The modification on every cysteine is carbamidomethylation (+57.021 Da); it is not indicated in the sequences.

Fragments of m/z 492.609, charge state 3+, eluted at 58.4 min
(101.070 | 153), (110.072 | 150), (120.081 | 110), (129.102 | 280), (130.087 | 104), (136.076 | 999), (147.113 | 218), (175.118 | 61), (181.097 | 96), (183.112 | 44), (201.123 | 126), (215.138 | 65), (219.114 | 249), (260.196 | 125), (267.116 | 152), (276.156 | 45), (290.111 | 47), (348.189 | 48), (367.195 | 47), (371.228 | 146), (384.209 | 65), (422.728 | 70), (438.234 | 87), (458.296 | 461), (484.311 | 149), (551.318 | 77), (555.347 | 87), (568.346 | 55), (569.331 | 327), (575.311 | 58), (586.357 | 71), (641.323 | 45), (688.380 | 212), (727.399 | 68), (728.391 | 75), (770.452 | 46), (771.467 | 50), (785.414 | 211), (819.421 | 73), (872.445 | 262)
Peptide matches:
#1 KLELADGYQPTLK	confident, 99%
PTMs: none
Calculated mass: 1474.8031 Da
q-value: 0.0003
Residues whose order the peaks leave open: K1-E3, D6-G7, P10-T11
Peak annotations: 101.070: imm Q; 129.102: y1-H2O; 130.087: y1-NH3; 136.076: imm Y; 147.113: y1; 215.138: internal TL; 260.196: y2; 371.228: b3; 458.296: y4; 484.311: b4; 555.347: b5; 568.346: y5-H2O; 569.331: y5-NH3; 586.357: y5; 727.399: b7; 872.445: b8-H2O

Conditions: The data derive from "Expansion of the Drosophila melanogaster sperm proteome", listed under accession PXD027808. This sample is of Drosophila melanogaster origin. Conditions of this sample: strain: w1118; material: sperm from seminal vesicles; time: 7 days old; medium: cornmeal medium. Cleaved with trypsin. Mass spectrometer: Q Exactive.